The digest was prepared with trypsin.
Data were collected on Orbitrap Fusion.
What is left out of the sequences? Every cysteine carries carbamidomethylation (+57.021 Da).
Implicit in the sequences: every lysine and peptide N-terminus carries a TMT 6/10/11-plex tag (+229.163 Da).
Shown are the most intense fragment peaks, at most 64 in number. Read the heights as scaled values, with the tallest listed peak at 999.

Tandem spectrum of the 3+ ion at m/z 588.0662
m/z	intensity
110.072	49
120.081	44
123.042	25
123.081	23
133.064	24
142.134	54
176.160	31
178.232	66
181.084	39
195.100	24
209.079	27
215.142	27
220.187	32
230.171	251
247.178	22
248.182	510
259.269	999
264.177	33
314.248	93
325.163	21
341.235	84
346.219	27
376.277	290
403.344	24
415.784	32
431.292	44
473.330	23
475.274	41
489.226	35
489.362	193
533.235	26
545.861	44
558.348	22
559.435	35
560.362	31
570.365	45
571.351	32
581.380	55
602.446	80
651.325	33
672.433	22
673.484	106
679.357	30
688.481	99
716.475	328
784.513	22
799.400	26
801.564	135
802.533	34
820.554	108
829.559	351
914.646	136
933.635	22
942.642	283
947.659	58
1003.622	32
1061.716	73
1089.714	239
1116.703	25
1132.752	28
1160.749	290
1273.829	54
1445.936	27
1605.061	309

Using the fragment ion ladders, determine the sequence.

At charge 3+, a precursor m/z of 588.0662 gives a neutral mass of 1761.177 Da.

y series read C-terminus first; origin at water plus a proton (19.018):
y1 376.277: +357.259 = K(+229.16)
y2 489.362: +113.085 = L/I
y3 602.446: +113.084 = L/I
y4 673.484: +71.038 = A
y5 820.554: +147.070 = F
y6 933.635: +113.081 = L/I
Subtract the last y ion from the whole peptide (MH+): 828.55 = an open gap

From the N-terminus, the b series, with one proton (1.007) as its origin:
b2 716.475: +715.468 = a gap that could be E + K(+229.16), after taking off the terminal +229.16
b3 829.559: +113.084 = L/I
b4 942.642: +113.083 = L/I
b5 1089.714: +147.072 = F
b6 1160.749: +71.035 = A
b7 1273.829: +113.080 = L/I
Remaining mass between the last b ion and MH+ - H2O: 470.34 = a gap that could be K(+229.16) + L/I

That gives <715.468>LLFALLK; these steps do not settle the rest. Each L may be isoleucine.

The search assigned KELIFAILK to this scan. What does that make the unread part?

715.468: (tmt)-K(tmt)E, 715.463 by calculation
The peptide's calculated mass is 1761.174 Da.

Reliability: firm
What each peak is: 829.559 [b3] | 716.475 [b2] | 376.277 [y1] | 1160.749 [b6] | 942.642 [b4] | 230.171 [whole tag] | 1089.714 [b5] | 489.362 [y2] | 914.646 [a4] | 801.564 [a3] | 820.554 [y5] | 673.484 [y4] | 688.481 [a2] | 602.446 [y3] | 1061.716 [a5] | 1273.829 [b7] | 120.081 [imm F] | 559.435 [a1] | 1132.752 [a6] | 933.635 [y6]